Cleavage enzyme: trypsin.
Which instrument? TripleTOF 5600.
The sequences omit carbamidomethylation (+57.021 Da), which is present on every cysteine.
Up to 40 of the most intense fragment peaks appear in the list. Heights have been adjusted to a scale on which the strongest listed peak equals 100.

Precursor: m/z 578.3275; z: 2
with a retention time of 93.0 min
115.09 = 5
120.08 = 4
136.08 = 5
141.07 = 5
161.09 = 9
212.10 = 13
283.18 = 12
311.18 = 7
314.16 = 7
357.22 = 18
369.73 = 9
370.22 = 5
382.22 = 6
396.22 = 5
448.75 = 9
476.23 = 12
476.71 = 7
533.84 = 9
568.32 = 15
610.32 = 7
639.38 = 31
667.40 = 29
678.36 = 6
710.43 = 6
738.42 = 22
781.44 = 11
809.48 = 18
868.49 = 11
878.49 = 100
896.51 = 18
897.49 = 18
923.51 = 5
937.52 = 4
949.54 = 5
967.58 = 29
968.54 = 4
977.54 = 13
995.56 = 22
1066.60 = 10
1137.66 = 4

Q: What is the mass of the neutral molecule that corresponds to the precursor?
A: Result 1154.640 Da; calc: (m/z − 1.00728) × 2.

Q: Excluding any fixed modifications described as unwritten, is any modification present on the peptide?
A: Modifications to report: none.

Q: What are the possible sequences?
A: TVRPGGVAASVAA
ID confidence: 0.99

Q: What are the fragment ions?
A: 161.09 -> y2, 212.10 -> internal PGG, 357.22 -> b3, 448.75 -> b10^2, 568.32 -> b6, 667.40 -> b7, 710.43 -> a8, 738.42 -> b8, 809.48 -> b9, 878.49 -> b10-18, 896.51 -> b10, 937.52 -> y11-18, 977.54 -> b11-18, 995.56 -> b11, 1066.60 -> b12

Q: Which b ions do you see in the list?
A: b3, b6, b7, b8, b9, b10, b11 and b12.